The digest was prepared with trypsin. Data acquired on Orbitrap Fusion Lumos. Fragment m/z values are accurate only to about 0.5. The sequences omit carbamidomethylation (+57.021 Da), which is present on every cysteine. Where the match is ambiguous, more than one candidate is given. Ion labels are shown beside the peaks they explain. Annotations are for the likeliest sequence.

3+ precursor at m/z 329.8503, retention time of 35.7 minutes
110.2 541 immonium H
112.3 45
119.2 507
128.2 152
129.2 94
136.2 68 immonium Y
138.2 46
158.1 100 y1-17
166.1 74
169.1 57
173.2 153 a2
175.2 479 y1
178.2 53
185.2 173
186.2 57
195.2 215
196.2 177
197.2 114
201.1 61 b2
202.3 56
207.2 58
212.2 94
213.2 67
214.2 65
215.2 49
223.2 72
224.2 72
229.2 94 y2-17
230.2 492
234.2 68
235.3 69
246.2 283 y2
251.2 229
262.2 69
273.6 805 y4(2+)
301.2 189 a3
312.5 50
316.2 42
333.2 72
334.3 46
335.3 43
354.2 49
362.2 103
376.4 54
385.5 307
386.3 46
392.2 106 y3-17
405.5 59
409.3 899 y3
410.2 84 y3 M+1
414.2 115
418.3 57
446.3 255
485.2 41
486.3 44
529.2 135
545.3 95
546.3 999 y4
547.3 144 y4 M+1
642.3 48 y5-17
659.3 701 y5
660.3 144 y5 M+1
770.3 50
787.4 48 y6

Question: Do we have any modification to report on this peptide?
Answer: None to report.

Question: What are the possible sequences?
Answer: VTQLHYAR
How sure: very strong